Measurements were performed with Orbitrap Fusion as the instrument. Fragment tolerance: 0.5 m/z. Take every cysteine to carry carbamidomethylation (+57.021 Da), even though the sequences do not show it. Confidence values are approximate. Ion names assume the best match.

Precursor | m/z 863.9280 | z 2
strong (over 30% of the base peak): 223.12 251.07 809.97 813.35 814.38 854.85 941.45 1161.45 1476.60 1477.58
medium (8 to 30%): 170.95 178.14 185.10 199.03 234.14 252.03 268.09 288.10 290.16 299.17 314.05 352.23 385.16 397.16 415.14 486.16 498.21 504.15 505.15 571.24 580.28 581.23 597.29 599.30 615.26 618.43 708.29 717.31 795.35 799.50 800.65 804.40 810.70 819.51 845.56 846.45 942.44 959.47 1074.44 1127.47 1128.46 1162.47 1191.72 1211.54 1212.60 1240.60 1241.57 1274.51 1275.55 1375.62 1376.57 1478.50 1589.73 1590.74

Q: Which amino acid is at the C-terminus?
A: Arginine (R)

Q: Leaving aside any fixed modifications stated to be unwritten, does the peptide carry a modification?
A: Yes, modified as follows: a heavy SILAC label on R15.

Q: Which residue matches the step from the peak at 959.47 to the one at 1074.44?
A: The two peaks differ by 114.97; this matches aspartate (D), residue mass 115.03.

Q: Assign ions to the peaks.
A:
y1	185.10
a2	223.12
b2	251.07
y2-18	268.09
b3	352.23
y3	385.16
y14^2	795.35
y7-17	813.35
y7-17 iso1	814.38
prec-18^2	854.85
y8	959.47
y9	1074.44
y10	1161.45
y10 iso1	1162.47
y11	1274.51
y11 iso1	1275.55
y12	1375.62
y12 iso1	1376.57
y13	1476.60
y13 iso1	1477.58
y14	1589.73
y14 iso1	1590.74

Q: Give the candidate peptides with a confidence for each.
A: HITTISDETSEQVTR(+10) (secure)